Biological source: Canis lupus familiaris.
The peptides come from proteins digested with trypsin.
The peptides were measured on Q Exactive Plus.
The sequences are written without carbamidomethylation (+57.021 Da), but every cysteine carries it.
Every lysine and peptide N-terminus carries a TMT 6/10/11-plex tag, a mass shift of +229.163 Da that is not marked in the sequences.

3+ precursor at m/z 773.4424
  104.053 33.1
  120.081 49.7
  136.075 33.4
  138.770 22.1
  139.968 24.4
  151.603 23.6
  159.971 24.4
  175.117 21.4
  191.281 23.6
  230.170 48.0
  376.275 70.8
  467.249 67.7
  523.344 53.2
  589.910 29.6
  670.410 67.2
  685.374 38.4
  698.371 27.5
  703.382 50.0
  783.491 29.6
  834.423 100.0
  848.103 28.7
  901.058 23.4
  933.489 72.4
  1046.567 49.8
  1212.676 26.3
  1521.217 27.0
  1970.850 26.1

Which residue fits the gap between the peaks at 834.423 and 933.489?
The observed gap, 99.066, agrees with the residue mass of valine (V), 99.068.

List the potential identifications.
#1 LDSSAMVILVNYIFFK (confidence 90%)

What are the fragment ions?
b6 = 834.423, b7 = 933.489, y1 = 376.275, y3 = 670.410, y2 = 523.344, b5 = 703.382, b8 = 1046.567, immonium F = 120.081, whole tag = 230.170, b5-H2O = 685.374, immonium Y = 136.075, immonium M = 104.053, y4 = 783.491

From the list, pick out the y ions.
y1, y2, y3 and y4.

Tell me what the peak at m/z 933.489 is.
mz=933.489; ion=b7; description=the first 7 residues (LDSSAMV), charge 1+

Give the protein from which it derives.
Corticosteroid-binding globulin (SERPINA6, A0A8C0MW95), residues 188 to 203.

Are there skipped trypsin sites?
The peptide contains none.